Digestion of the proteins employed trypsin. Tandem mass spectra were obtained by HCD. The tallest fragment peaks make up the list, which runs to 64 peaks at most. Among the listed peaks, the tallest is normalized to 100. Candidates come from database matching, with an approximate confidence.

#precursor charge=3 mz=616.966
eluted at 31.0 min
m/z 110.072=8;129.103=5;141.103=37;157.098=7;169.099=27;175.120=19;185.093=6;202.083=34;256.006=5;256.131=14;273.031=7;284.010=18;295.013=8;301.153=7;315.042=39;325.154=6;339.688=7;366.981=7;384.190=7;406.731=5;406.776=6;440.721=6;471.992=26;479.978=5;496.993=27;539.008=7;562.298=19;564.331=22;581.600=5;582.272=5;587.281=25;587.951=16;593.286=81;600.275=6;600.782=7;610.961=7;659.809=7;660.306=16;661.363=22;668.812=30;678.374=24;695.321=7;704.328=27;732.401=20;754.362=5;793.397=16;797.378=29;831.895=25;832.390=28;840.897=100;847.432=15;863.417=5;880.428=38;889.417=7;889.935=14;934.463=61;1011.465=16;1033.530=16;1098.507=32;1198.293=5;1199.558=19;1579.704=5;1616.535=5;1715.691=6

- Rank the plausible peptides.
  APSSVAHTSMSDNGGFKR (confidence 0.99)

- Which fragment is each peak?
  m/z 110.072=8 [immonium H];129.103=5 [n/a];141.103=37 [a2];157.098=7 [int PS-CO];169.099=27 [b2];175.120=19 [y1];185.093=6 [int PS];202.083=34 [n/a];256.006=5 [n/a];256.131=14 [b3];273.031=7 [n/a];284.010=18 [n/a];295.013=8 [n/a];301.153=7 [n/a];315.042=39 [n/a];325.154=6 [b4-H2O];339.688=7 [y6 2+];366.981=7 [n/a];384.190=7 [n/a];406.731=5 [n/a];406.776=6 [n/a];440.721=6 [y8 2+];471.992=26 [n/a];479.978=5 [n/a];496.993=27 [n/a];539.008=7 [n/a];562.298=19 [n/a];564.331=22 [y5];581.600=5 [n/a];582.272=5 [n/a];587.281=25 [n/a];587.951=16 [n/a];593.286=81 [y17 3+];600.275=6 [y11 2+];600.782=7 [y11 2+ M+1];610.961=7 [p-H2O 3+];659.809=7 [y12-H2O 2+];660.306=16 [y12-NH3 2+];661.363=22 [n/a];668.812=30 [y12 2+];678.374=24 [y6];695.321=7 [y13-H2O 2+];704.328=27 [y13 2+];732.401=20 [n/a];754.362=5 [n/a];793.397=16 [y7];797.378=29 [y15 2+];831.895=25 [y16-H2O 2+];832.390=28 [y16-NH3 2+];840.897=100 [y16 2+];847.432=15 [n/a];863.417=5 [y8-NH3];880.428=38 [y8];889.417=7 [y17 2+];889.935=14 [n/a];934.463=61 [n/a];1011.465=16 [y9];1033.530=16 [n/a];1098.507=32 [y10];1198.293=5 [n/a];1199.558=19 [y11];1579.704=5 [n/a];1616.535=5 [n/a];1715.691=6 [n/a]